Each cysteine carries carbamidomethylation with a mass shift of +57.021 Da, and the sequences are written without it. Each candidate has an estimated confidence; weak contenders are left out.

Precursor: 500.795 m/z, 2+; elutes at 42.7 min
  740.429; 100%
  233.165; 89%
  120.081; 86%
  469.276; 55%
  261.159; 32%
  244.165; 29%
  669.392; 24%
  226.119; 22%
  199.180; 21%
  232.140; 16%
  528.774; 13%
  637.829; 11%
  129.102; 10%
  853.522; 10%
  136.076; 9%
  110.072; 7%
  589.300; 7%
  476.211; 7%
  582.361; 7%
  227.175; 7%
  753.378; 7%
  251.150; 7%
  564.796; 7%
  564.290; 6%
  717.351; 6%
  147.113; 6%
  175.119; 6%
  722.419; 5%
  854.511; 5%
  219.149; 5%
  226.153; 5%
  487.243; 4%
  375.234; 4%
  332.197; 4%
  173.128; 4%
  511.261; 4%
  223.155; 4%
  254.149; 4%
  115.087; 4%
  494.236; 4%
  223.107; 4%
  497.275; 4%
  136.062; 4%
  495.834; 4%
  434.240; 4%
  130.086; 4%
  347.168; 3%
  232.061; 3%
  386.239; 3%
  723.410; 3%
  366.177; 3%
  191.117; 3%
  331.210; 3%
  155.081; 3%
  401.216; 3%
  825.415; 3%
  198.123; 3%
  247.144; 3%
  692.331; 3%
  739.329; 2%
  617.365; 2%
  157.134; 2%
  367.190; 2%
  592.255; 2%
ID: FLASLPQPK (0.99)
Modifications: none; Monoisotopic mass: 999.5753 Da; Explained intensity: 66%; Species: Homo sapiens; Measured neutral mass: 999.575 Da; Residues whose order the peaks leave open: F1-L2, P6-Q7
Interpreted peaks: 120.081 = immonium F, 129.102 = y1-H2O, 130.086 = y1-NH3, 147.113 = y1, 198.123 = int PQ-CO, 226.119 = int PQ, 226.153 = y2-H2O, 233.165 = a2, 244.165 = y2, 261.159 = b2, 332.197 = b3, 401.216 = b4-H2O, 469.276 = y4, 582.361 = y5, 669.392 = y6, 722.419 = y7-H2O, 740.429 = y7

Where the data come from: Species of origin: Homo sapiens. Fragmentation method: HCD.